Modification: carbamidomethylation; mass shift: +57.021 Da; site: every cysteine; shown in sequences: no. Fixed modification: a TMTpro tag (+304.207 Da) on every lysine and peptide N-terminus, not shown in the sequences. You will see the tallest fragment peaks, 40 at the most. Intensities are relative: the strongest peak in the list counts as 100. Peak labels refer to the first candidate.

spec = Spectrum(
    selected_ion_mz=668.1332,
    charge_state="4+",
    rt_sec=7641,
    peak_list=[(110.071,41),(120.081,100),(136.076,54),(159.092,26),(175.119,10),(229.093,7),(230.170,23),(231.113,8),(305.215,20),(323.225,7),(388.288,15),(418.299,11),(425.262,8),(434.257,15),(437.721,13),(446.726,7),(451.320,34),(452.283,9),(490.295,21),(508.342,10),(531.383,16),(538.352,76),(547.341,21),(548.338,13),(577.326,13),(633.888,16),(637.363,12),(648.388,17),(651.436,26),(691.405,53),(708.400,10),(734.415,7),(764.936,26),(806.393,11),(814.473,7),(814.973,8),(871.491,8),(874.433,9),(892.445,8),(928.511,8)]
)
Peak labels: imm F at 120.081 | imm Y at 136.076 | imm W at 159.092 | int. NN at 229.093 | whole tag at 305.215 | b1 at 434.257 | y1 at 451.320 | y2 at 538.352 | b2 at 547.341 | int. KD at 548.338 | b5(2+) at 633.888 | b3 at 648.388 | y3 at 651.436 | b6(2+) at 691.405 | y12(3+) at 708.400 | int. WKD at 734.415 | b7(2+) at 764.936 | b8(2+) at 814.473 | b8(2+)+i at 814.973 | b9(2+) at 871.491 | b10(2+) at 928.511
Potential peptides:
1) EITWKDFVNNYLSK | 99%
Modifications: only the fixed ones | Formula: C106[13C]21H196N22[15N]6O33 | Calculated mass: 2668.5046 Da | Mass error: -0.3 ppm | Explained intensity: 69% | Backbone bonds with an ion: 12 of 13 | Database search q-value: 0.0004 | Protein match: Mitochondrial inner membrane m-AAA protease component AFG3L2 (AFG3L2, Q9Y4W6) | Observed mass: 2668.504 Da | Residues whose order the peaks leave open: W4-K5

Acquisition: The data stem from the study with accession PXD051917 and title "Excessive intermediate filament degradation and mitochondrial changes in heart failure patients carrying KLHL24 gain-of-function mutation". Organism of origin: Homo sapiens. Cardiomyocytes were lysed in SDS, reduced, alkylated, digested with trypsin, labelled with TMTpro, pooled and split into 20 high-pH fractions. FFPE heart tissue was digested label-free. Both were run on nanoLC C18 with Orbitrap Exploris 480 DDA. The peptides come from proteins digested with trypsin. Instrument: Orbitrap Exploris 480 (fragmentation by HCD).